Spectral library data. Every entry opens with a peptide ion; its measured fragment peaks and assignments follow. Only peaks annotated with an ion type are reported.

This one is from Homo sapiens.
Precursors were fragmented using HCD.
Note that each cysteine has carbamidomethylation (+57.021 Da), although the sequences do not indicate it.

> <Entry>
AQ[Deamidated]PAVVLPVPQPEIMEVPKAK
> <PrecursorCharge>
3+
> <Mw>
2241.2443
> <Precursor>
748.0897
MZ,Relative intensity,label
1141.631,10000,y10
683.874,8112,y12^2
268.166,5104,internal-PAV
1366.744,4678,y12
367.234,4639,internal-PAVV
480.318,4378,internal-PAVVL
310.213,3008,internal-VLP
571.319,2913,y10^2
443.298,2818,y4
781.935,2384,y14^2
838.477,2311,y15^2
1562.861,1755,y14
468.246,1583,b5
802.450,1574,y7
915.534,1291,y8
567.316,1251,b6
201.087,1165,b2
577.374,1141,internal-PAVVLP
173.092,1054,a2
369.177,1002,b4
671.413,873,y6
422.243,779,internal-PVPQ
340.185,754,internal-PEI
699.338,710,internal-PEIMEV
409.283,664,internal-VVLP
Confidence in the match: 0.99

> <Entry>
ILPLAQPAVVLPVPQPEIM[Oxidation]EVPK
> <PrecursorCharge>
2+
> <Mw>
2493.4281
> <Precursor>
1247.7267
MZ,Relative intensity,label
1379.727,10000,y12
1859.042,7256,y17
410.241,6758,internal-PLAQ
1183.605,5679,y10
1492.809,3721,y13
636.409,3484,b6
1591.880,2971,y14
1315.728,2490,y12-CH4SO
1795.040,2439,y17-CH4SO
282.182,2178,internal-PLA
211.144,1901,internal-LP
958.492,1862,y8
1002.635,1740,b10
508.351,1571,b5
1119.606,1565,y10-CH4SO
903.565,1449,b9
183.150,1215,internal-LP-CO
367.233,1190,internal-PAVV
395.266,1141,internal-LPLA
244.166,1061,y2
1428.812,1035,y13-CH4SO
324.229,965,b3
268.166,892,internal-PAV
608.417,864,a6
1115.720,862,b11
1690.960,851,y15
1527.880,804,y14-CH4SO
715.333,769,internal-PEIM[Oxidation]EV
578.328,654,internal-PLAQPA
1970.069,636,y18-NH3
1134.647,590,y21^2
1761.990,590,y16
930.018,535,y17^2
804.499,530,b8
894.492,521,y8-CH4SO
437.313,503,b4
227.176,460,b2
226.119,424,internal-QP
313.187,390,internal-LAQ
Confidence in the match: 0.99

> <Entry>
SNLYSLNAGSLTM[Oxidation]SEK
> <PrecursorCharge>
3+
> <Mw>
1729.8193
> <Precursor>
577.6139
MZ,Relative intensity,label
202.082,10000,b2
611.271,5470,y5
868.407,4637,y8
147.113,4333,y1
315.166,4116,b3
136.076,3877,imm. Y
804.414,3168,y8-CH4SO
129.102,2787,y1-H2O
547.274,2732,y5-CH4SO
130.086,1894,y1-NH3
363.187,1860,y3
185.056,1844,b2-NH3
510.222,1604,y4
811.386,1577,y7
939.436,1469,y9
660.351,1420,y6-CH4SO
478.228,1271,b4
850.391,744,y8-H2O
386.205,603,internal-SLNA
565.260,575,b5
Confidence in the match: 0.99

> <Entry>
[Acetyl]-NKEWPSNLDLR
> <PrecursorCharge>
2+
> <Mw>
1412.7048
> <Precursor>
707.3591
MZ,Relative intensity,label
814.442,10000,y7
285.156,6621,b2
414.198,5430,b3
1000.520,4468,y8
288.203,4226,y2
1129.563,3931,y9
175.119,1580,y1
698.347,1128,p-H2O^2
268.129,926,b2-NH3
159.092,814,imm. W
717.387,809,y6
600.280,563,b4
397.171,551,b3-NH3
1111.547,545,y9-H2O
403.231,266,y3
797.413,237,y7-NH3
Confidence in the match: 0.95

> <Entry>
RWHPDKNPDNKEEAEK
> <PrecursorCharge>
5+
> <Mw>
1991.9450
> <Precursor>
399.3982
MZ,Relative intensity,label
480.248,10000,b3
129.103,6462,y1-H2O
353.838,4511,y9^3
424.212,3758,y7^2
147.114,3686,y1
505.245,3505,y13^3
459.228,3417,b7-NH3^2
240.628,3336,b3^2
605.281,3334,y5
530.253,3182,y9^2
213.088,3101,internal-PD
455.226,2894,internal-PDKN
382.853,2589,b9^3
458.223,2331,y4-H2O
476.238,2199,y4
481.728,2168,y8^2
130.087,2165,y1-NH3
347.194,1953,y3
458.732,1923,b7-H2O^2
452.254,1845,a3
346.669,1828,b5^2
410.715,1733,b6^2
467.740,1716,b7^2
341.184,1580,internal-PDK
258.146,1553,y2-H2O
415.700,1496,y7-NH3^2
324.147,1455,internal-WH
110.072,914,imm. H
587.274,857,y10^2
709.346,843,y12^2 13C
243.146,835,internal-KN
185.092,814,internal-PD-CO
708.838,810,y12^2
421.200,800,internal-WHP
521.743,776,y9-NH3^2
372.191,747,internal-NKE
Confidence in the match: 0.99